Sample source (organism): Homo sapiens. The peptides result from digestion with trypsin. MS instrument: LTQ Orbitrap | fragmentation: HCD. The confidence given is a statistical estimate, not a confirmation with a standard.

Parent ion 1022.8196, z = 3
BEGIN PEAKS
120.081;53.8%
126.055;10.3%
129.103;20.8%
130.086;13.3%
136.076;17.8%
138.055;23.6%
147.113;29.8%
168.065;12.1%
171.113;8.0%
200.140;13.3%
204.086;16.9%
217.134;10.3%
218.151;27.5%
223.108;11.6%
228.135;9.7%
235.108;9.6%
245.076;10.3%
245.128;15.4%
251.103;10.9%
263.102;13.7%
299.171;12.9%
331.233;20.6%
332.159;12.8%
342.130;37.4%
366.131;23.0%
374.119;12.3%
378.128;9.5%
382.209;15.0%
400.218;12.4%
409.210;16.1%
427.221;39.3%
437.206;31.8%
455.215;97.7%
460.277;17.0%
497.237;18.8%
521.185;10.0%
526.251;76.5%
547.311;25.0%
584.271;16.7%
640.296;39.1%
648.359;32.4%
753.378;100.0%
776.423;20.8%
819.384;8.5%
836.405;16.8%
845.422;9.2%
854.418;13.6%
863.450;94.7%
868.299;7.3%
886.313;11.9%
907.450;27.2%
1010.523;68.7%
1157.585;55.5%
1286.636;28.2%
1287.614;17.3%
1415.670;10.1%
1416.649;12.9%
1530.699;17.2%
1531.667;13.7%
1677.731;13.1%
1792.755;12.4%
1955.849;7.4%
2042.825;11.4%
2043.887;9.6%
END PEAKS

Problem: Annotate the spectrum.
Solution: 147.113 y1 +K, 218.151 y2 +A, 331.233 y3 +L, 460.277 y4 +E, 547.311 y5 +S, 648.359 y6 +T, 776.423 y7 +Q, 863.450 y8 +S, 1010.523 y9 +F, 1157.585 y10 +F, 1286.636 y11 +E, 1415.670 y12 +E, 1530.699 y13 +D, 1955.849 y16 +YDF, 342.130 b3 +(-17.03)-QET, 455.215 b4 +L, 526.251 b5 +A, 640.296 b6 +N, 753.378 b7 +I, 129.103 y1-18, 130.086 y1-17, 200.140 y2-18, 437.206 b4-18, 907.450 b9-18, 427.221 a4, 171.113 internal AV, 223.108 internal SY-28, 228.135 internal NI, 235.108 internal FS, 245.076 internal DE, 251.103 internal SY, 263.102 internal DF, 299.171 internal LAN, 366.131 internal SYD, 374.119 internal DEE, 378.128 internal DFD, 400.218 internal TLAN, 521.185 internal FDEE, 120.081 imm F, 136.076 imm Y

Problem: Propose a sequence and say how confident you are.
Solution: (-17.03)-QETLANITAVSYDFDEEFFSQTSELAK
Chance of being right: 90%
Lower-ranked matches: none close